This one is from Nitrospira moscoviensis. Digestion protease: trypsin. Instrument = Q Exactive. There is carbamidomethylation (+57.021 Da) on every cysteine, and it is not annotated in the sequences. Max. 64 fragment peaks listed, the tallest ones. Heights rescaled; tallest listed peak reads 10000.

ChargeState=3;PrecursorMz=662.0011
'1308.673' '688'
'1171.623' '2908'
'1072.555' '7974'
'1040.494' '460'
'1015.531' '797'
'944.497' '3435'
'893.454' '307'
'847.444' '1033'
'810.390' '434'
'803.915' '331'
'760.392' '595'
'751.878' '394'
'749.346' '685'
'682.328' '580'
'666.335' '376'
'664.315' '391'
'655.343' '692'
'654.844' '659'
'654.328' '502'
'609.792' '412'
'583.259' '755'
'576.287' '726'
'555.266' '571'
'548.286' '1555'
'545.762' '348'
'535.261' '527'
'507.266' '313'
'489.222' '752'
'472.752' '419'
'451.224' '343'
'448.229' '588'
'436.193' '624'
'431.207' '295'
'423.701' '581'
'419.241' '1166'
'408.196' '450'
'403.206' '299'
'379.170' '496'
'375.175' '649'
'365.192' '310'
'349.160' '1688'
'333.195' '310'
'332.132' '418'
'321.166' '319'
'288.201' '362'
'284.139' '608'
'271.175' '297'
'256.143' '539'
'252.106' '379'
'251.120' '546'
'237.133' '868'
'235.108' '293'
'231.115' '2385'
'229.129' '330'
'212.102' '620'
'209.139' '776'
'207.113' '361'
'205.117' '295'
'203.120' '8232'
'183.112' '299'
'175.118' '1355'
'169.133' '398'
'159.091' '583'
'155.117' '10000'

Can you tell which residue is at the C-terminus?
R (arginine).

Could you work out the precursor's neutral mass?
Computed: 1982.981 Da. Method: (m/z − 1.00728) × 3.

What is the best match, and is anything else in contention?
VMFSPNHVGAPWLEMIR
Estimated probability: 0.99

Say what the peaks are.
mz,ion
203.12,a2
1072.56,y9
944.50,y7
1171.62,y10
231.12,b2
349.16,internal PNH
548.29,y4
175.12,y1
419.24,y3
847.44,y6
237.13,internal HV
1015.53,y8
209.14,internal HV-CO
576.29,internal PNHVGA
655.34,y11++ isotope
1308.67,y11
654.84,y11++
436.19,internal SPNH
212.10,internal PN
284.14,internal PW
760.39,y13++
448.23,internal PNHV
159.09,immonium W
256.14,internal PW-CO
1040.49,b10
408.20,internal NHVG
472.75,y7++
751.88,y13-NH3++
252.11,internal NH
288.20,y2
207.11,internal FS-CO
365.19,internal HVGA
271.18,y2-NH3
235.11,internal FS

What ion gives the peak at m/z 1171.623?
m/z 1171.623 = y10; the last 10 residues (VGAPWLEMIR), charge 1+.

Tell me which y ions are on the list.
y1, y2, y3, y4, y6, y7, y8, y9, y10, y11 and y13.

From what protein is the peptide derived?
Plastocyanin-like domain-containing protein (NITMOv2_3660, A0A0K2GHG0), residues 686 to 702.